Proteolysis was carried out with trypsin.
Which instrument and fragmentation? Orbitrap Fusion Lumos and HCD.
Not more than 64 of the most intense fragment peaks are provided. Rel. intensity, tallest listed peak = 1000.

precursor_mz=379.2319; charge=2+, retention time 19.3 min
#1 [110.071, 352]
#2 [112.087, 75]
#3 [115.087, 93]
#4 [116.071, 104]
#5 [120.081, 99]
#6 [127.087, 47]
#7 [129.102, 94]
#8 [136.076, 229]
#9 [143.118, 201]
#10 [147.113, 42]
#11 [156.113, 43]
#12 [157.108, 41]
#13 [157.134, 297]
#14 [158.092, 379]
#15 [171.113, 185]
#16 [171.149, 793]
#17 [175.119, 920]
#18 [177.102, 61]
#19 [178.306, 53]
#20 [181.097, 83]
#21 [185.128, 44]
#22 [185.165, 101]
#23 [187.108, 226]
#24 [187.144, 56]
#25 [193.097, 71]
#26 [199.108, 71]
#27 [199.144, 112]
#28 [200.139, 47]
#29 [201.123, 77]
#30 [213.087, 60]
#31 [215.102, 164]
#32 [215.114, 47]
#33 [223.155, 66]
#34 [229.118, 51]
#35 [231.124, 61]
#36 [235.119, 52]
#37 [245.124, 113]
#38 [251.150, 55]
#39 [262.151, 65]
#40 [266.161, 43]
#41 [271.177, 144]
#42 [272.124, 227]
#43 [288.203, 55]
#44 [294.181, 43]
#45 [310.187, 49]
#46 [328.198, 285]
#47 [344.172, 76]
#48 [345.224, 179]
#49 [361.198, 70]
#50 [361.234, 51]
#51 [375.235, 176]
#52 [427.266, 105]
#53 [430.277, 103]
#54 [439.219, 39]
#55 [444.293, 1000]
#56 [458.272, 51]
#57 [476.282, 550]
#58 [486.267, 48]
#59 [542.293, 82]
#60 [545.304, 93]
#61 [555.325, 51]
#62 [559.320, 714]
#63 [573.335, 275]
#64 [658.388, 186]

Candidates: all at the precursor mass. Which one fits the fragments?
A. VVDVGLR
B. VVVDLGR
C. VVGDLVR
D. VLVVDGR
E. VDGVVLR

A (VVDVGLR).

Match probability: 99%
Ion assignments: 444.293: y(4)+, 175.119: y(1)+, 171.149: a(2)+, 559.320: y(5)+, 158.092: y(1)-NH3+, 328.198: y(3)-NH3+, 272.124: internal DVG, 187.108: internal VD-CO, 143.118: internal GL-CO, 658.388: y(6)+, 171.113: internal GL, 345.224: y(3)+, 215.102: internal VD, 271.177: y(2)-NH3+, 199.144: b(2)+, 427.266: y(4)-NH3+, 542.293: y(5)-NH3+, 112.087: imm. R-NH3, 288.203: y(2)+, 157.108: y(1)-H2O+